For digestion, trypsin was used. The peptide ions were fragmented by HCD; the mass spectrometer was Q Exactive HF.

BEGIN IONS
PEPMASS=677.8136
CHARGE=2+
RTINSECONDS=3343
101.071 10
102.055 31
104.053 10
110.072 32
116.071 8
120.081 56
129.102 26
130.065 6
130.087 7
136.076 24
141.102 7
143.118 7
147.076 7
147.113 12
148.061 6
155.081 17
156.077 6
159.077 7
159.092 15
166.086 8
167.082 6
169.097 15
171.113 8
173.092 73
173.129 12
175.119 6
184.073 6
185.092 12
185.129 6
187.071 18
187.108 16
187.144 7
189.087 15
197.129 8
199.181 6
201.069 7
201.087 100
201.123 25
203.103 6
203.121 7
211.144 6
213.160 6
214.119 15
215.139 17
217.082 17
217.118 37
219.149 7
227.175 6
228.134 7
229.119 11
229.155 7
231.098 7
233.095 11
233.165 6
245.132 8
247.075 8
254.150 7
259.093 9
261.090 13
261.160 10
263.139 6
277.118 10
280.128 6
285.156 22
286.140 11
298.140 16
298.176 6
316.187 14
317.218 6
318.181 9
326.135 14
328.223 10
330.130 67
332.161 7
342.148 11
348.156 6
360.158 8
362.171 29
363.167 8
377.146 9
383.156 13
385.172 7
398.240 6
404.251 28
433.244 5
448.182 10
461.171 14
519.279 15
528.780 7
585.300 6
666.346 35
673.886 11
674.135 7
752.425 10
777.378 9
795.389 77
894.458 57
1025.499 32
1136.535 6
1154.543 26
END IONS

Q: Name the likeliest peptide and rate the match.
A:
* AEEMVEFDSGIK	0.99

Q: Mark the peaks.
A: 102.055: imm(E); 104.053: imm(M); 120.081: imm(F); 129.102: y1-H2O; 130.087: y1-NH3; 143.118: int(GI-CO); 147.113: y1; 171.113: int(GI); 173.092: a2; 201.087: b2; 201.123: int(VE-CO); 229.119: int(VE); 231.098: int(EE-CO); 233.095: int(EM-CO); 259.093: int(EE); 261.090: int(EM); 277.118: int(EF); 317.218: y3; 330.130: b3; 342.148: int(EMV-H2O); 360.158: int(EMV); 404.251: y4; 461.171: b4; 519.279: y5; 666.346: y6; 777.378: y7-H2O; 795.389: y7; 894.458: y8; 1025.499: y9; 1136.535: y10-H2O; 1154.543: y10

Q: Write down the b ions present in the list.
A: b2, b3 and b4.